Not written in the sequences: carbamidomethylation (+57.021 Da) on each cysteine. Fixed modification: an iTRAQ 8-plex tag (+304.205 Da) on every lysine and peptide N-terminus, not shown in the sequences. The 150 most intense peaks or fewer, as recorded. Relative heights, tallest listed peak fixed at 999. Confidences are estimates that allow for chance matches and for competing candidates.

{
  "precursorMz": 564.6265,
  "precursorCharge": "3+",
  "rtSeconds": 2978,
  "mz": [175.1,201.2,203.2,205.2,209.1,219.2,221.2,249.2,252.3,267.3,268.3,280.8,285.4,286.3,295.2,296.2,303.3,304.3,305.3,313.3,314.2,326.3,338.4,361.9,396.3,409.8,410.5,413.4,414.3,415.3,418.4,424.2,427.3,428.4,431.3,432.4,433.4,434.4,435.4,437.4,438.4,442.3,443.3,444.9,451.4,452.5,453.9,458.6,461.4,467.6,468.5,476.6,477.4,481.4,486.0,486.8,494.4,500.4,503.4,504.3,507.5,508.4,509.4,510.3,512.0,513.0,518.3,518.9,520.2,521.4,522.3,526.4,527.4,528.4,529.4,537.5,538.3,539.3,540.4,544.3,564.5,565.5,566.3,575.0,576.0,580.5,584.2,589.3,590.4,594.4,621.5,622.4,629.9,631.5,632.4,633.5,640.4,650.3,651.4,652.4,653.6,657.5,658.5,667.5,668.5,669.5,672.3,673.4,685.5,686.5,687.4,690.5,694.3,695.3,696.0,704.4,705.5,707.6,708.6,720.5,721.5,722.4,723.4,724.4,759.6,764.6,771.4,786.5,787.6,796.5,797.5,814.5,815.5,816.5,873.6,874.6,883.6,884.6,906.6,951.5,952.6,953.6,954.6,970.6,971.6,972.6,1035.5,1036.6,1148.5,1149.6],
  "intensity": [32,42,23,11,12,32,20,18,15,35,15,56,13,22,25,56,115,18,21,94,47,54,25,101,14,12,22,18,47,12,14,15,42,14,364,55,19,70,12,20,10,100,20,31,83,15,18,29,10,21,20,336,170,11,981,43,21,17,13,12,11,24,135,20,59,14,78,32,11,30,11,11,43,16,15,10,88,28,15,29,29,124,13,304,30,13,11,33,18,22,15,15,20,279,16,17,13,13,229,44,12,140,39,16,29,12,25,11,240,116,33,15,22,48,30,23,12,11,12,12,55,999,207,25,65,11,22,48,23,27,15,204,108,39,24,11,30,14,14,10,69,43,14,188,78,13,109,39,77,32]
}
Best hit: ECGAPSELLQQR, probability 0.99
Chemical formula: C63[13C]7H118N21[15N]O24S; Calculated mass: 1690.8615 Da; Error: -2.3 ppm; Matched intensity: 56%; Backbone bonds with an ion: 11 of 11; Residues the ladder does not order: none
Assignments: 175.1 [y1] | 303.3 [y2] | 431.3 [y3] | 544.3 [y4] | 657.5 [y5] | 786.5 [y6] | 873.6 [y7] | 437.4 [y7^2] | 970.6 [y8] | 486.0 [y8^2] | 521.4 [y9^2] | 629.9 [y11^2] | 434.4 [b1] | 594.4 [b2] | 651.4 [b3] | 722.4 [b4] | 361.9 [b4^2] | 1035.5 [b7] | 518.3 [b7^2] | 1148.5 [b8] | 575.0 [b8^2] | 631.5 [b9^2] | 286.3 [y2-17] | 527.4 [y4-17] | 704.4 [b4-18] | 509.4 [b7-18^2] | 432.4 [y3 13C] | 435.4 [b1 13C] | 528.4 [y4-17 13C] | 652.4 [b3 13C] | 658.5 [y5 13C] | 705.5 [b4-18 13C] | 723.4 [b4 13C] | 787.6 [y6 13C] | 874.6 [y7 13C] | 971.6 [y8 13C] | 1036.6 [b7 13C] | 1149.6 [b8 13C]

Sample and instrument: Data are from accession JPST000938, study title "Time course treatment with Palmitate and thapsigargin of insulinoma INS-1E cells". Sampled organism(s): Rattus rattus. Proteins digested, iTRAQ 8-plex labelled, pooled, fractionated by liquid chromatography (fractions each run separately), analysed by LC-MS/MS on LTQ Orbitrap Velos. Recorded for this sample: material: INS-1E insulinoma cells; strain: INS-1E. The peptides result from digestion with trypsin. Fragmentation by CID; spectra measured on LTQ Orbitrap Velos. Fragment masses are of low resolution, good to about 0.5 m/z.